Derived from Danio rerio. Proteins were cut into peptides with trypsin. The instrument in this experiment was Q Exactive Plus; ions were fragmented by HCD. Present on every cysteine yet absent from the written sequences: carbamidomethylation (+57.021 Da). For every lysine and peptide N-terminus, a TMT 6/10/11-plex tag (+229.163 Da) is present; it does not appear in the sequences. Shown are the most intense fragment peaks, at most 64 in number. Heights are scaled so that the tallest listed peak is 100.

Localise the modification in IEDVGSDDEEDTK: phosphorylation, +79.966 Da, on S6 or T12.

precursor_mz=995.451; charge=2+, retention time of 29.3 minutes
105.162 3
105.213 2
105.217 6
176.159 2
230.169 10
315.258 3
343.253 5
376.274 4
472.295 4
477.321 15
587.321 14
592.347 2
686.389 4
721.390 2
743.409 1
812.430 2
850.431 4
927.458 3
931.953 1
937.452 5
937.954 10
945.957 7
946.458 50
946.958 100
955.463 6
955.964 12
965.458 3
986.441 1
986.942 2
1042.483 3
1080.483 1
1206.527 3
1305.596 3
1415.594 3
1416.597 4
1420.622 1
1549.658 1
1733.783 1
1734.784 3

y2 at 477.321, y5 at 850.431 and y6 at 965.458: consistent with S6, not with T12. The answer is S6, corresponding to IEDVGS(ph)DDEEDTK.

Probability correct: 0.99
Interpreted peaks: 230.17 cleaved tag | 315.26 a1 | 343.25 b1 | 376.27 y1 | 472.30 b2 | 477.32 y2 | 587.32 b3 | 592.35 y3 | 686.39 b4 | 721.39 y4 | 743.41 b5 | 812.43 b6-H3PO4 | 850.43 y5 | 927.46 b7-H3PO4 | 946.46 p-H3PO4++ | 946.96 p-H3PO4++ isotope | 965.46 y6 | 986.44 p-H2O++ | 986.94 p-H2O++ isotope | 1042.48 b8-H3PO4 | 1080.48 y7 | 1206.53 y9-H3PO4 | 1305.60 y10-H3PO4 | 1415.59 b11-H3PO4 | 1416.60 b11-H3PO4 isotope | 1420.62 y11-H3PO4 | 1549.66 y12-H3PO4